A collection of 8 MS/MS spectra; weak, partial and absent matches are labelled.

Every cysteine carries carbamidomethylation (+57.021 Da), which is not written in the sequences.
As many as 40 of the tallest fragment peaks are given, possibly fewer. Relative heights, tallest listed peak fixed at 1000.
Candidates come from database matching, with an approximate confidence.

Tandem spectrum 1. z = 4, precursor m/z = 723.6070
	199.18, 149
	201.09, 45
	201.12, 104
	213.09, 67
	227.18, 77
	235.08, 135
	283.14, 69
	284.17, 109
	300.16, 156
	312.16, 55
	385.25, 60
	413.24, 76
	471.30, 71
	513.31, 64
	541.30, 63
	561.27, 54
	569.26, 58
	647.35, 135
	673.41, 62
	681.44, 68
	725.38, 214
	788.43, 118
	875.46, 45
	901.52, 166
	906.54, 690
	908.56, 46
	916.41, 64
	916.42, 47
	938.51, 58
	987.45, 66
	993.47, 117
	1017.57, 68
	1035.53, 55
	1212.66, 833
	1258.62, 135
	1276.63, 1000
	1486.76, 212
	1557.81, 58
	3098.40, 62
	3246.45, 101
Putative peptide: ISPDDGALTYTAEAPLPGSPTHISTDHK - about even
What each peak is: b2 = 201.12 | y2 = 284.17 | internal PDDGAL = 569.26 | y9 = 1035.53 | y12-H2O = 1258.62 | y12 = 1276.63 | y14 = 1486.76 | y15 = 1557.81

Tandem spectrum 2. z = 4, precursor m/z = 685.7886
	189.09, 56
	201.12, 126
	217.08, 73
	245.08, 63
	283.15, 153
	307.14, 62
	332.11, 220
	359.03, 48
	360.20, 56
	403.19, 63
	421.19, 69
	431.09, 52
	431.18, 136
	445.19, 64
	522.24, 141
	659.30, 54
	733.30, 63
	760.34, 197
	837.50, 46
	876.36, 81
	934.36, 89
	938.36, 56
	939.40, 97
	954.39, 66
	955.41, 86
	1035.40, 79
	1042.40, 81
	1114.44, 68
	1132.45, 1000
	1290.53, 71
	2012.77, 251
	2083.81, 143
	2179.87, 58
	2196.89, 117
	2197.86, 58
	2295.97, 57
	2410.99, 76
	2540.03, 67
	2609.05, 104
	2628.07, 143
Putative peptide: ISEDVIAHCHQCGTPCDTHTNCK - almost certain
Modified residues: only the fixed ones
Bonds covered: 16 of 22
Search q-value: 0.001
Organism: Enterobacter cloacae
What each peak is: internal SE-CO = 189.09 | b2 = 201.12 | internal SE = 217.08 | internal ED = 245.08 | y2 = 307.14 | internal SED = 332.11 | y3 = 421.19 | internal SEDV = 431.18 | b4 = 445.19 | y4 = 522.24 | y5 = 659.30 | y6 = 760.34 | y22 3+ = 876.36 | y15 2+ = 938.36 | y8 = 1035.40 | y17 2+ = 1042.40 | y9-H2O = 1114.44 | y9 = 1132.45 | y11 = 1290.53 | y16 = 2012.77 | y17 = 2083.81 | y18-NH3 = 2179.87 | y18 = 2196.89 | y19 = 2295.97 | y20 = 2410.99 | y21 = 2540.03 | y22-H2O = 2609.05

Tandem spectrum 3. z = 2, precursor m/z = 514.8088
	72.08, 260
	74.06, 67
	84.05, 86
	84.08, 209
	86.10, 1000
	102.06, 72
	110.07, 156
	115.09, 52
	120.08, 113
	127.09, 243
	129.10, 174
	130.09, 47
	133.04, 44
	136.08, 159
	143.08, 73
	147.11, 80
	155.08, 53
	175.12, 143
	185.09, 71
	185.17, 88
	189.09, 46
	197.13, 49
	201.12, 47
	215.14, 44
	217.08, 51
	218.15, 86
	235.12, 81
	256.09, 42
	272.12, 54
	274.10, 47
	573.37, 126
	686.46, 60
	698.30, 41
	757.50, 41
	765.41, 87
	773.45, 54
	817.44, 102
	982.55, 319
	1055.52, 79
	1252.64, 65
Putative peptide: AAEAIATLLR - almost certain
Modified residues: none
Bonds covered: 5 of 9
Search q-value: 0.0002
Organism: Enterobacter cloacae
What each peak is: Imm-T = 74.06 | Imm-E-H2O = 84.05 | Imm-L/I = 86.10 | Imm-E = 102.06 | a2 = 115.09 | b2 = 143.08 | y1 = 175.12 | b3 = 272.12 | y5 = 573.37 | y6 = 686.46 | y7 = 757.50

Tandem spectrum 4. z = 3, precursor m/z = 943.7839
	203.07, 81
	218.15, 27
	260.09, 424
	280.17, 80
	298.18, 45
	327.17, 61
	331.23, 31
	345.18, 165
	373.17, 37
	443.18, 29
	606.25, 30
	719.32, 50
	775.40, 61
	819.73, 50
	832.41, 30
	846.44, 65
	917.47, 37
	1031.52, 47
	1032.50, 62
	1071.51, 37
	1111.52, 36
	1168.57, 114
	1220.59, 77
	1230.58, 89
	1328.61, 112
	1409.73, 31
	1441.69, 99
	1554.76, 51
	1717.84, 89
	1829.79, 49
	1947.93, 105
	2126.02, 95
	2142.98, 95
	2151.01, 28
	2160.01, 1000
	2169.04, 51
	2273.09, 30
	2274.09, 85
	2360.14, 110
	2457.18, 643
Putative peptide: SDGLPSLPDTEYLLCHNAASNNELAK - almost certain
Modified residues: only the fixed ones
Bonds covered: 19 of 25
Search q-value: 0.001
Organism: Enterobacter cloacae
What each peak is: b2 = 203.07 | y2 = 218.15 | b3 = 260.09 | internal LPS-H2O = 280.17 | internal LPS = 298.18 | y3 = 331.23 | a4 = 345.18 | b4 = 373.17 | internal PDTE = 443.18 | internal PDTEYL = 719.32 | y7 = 775.40 | y8 = 846.44 | y9 = 917.47 | y10 = 1031.52 | b20 2+ = 1071.51 | y11 = 1168.57 | y22-NH3 2+ = 1220.59 | y12 = 1328.61 | y13 = 1441.69 | y14 = 1554.76 | y15 = 1717.84 | y17 = 1947.93 | y19-NH3 = 2142.98 | y19 = 2160.01 | y20 = 2273.09 | y21 = 2360.14 | y22 = 2457.18

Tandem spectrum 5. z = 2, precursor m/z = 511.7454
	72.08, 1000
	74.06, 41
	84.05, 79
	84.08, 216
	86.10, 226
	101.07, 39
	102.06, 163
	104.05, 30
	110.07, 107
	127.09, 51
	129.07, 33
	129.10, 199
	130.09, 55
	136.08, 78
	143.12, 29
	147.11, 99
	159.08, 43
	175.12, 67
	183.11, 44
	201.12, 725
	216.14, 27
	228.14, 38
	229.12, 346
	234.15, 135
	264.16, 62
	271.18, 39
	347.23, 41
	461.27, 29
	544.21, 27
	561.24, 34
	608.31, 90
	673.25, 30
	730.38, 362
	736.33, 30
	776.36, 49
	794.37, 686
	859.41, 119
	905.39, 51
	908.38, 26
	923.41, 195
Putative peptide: VEGEM[+15.9949]NLSK - almost certain
Modified residues: oxidation on M5
Bonds covered: 7 of 8
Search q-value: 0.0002
Organism: Enterobacter cloacae
What each peak is: Imm-V = 72.08 | Imm-E-H2O = 84.05 | Imm-K-NH3 = 84.08 | Imm-L/I = 86.10 | Imm-E = 102.06 | Imm-M = 104.05 | y1-H2O = 129.10 | y1-NH3 = 130.09 | y1 = 147.11 | a2 = 201.12 | y2-H2O = 216.14 | internal NL = 228.14 | b2 = 229.12 | y2 = 234.15 | y3 = 347.23 | y4 = 461.27 | b5-H2O = 544.21 | y5 = 608.31 | y7-CH4SO = 730.38 | y7-H2O = 776.36 | y7 = 794.37 | y8 = 923.41

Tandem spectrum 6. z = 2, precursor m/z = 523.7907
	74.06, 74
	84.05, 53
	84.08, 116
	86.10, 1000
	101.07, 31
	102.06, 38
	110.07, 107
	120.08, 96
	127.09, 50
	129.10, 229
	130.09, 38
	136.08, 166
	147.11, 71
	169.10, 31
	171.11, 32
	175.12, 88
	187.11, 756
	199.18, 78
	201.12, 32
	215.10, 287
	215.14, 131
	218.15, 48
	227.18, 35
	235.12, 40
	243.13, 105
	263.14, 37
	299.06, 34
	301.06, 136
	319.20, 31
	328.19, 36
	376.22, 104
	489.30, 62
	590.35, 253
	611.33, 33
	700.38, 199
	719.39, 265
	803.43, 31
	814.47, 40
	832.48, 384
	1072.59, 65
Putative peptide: DVLETLGTAK - almost certain
Modified residues: none
Bonds covered: 8 of 9
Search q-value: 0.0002
Organism: Enterobacter cloacae
What each peak is: Imm-T = 74.06 | Imm-E-H2O = 84.05 | Imm-K-NH3 = 84.08 | Imm-L/I = 86.10 | Imm-E = 102.06 | y1-H2O = 129.10 | y1-NH3 = 130.09 | y1 = 147.11 | internal LG = 171.11 | a2 = 187.11 | y2-NH3 = 201.12 | b2 = 215.10 | internal TL = 215.14 | y2 = 218.15 | internal LE = 243.13 | y3 = 319.20 | b3 = 328.19 | y4 = 376.22 | y5 = 489.30 | y6 = 590.35 | y7 = 719.39 | y8-H2O = 814.47 | y8 = 832.48

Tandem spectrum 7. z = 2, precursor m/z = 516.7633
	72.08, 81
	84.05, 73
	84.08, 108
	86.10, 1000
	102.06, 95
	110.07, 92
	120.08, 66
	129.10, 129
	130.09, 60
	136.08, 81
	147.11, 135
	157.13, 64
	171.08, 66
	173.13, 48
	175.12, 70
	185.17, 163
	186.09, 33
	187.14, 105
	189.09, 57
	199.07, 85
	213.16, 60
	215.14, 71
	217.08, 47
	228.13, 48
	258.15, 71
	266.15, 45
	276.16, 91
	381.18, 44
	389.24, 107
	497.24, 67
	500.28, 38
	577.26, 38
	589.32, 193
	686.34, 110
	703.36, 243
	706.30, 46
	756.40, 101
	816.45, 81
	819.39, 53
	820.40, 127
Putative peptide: ESLNAELEK - almost certain
Modified residues: none
Bonds covered: 6 of 8
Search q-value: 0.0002
What each peak is: Imm-E-H2O = 84.05 | Imm-K-NH3 = 84.08 | Imm-L/I = 86.10 | a1 = 102.06 | y1-H2O = 129.10 | y1-NH3 = 130.09 | y1 = 147.11 | internal NA = 186.09 | a2 = 189.09 | b2-H2O = 199.07 | b2 = 217.08 | internal LN = 228.13 | y2-H2O = 258.15 | y2 = 276.16 | y3 = 389.24 | b5-H2O = 497.24 | y4-H2O = 500.28 | y5 = 589.32 | y6-NH3 = 686.34 | y6 = 703.36 | y7 = 816.45

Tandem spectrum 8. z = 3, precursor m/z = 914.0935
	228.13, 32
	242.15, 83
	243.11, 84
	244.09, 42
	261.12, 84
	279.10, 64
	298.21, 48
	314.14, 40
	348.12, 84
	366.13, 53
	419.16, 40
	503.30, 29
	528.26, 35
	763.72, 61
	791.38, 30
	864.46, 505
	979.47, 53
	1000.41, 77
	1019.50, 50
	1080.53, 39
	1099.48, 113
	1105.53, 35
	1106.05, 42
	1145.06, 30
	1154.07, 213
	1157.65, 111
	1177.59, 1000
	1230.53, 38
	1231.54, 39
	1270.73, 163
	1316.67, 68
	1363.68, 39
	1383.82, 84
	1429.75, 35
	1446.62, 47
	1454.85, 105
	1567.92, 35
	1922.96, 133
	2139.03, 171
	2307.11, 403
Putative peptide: GHAYVADNGDVMFSVPTDPTYGALSR - highly likely
Modified residues: none
Bonds covered: 10 of 25
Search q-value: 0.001
Organism: Enterobacter cloacae
What each peak is: internal GAL = 242.15 | internal PTD = 314.14 | y5 = 503.30 | b5 = 528.26 | y8 = 864.46 | y9 = 979.47 | b10 = 1000.41 | y10 = 1080.53 | b11 = 1099.48 | y11 = 1177.59 | b12 = 1230.53 | b24-NH3 2+ = 1231.54 | y13 = 1363.68 | b14-H2O = 1446.62

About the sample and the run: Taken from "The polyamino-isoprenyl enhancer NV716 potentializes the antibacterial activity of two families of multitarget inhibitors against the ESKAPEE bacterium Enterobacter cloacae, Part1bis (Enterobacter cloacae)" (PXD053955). The origin of the sample is Enterobacter cloacae. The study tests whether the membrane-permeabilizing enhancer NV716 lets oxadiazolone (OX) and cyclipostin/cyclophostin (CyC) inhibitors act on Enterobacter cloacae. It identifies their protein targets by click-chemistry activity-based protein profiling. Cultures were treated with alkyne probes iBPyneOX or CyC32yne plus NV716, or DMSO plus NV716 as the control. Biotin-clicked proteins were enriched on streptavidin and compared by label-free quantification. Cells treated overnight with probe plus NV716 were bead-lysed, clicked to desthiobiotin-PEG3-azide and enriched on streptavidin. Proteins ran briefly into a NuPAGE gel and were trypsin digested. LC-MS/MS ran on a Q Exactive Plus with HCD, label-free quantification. Proteins were digested with trypsin. The spectra were recorded on Q Exactive Plus. Where isotope peaks gave a fragment's charge, it was converted to its singly charged m/z.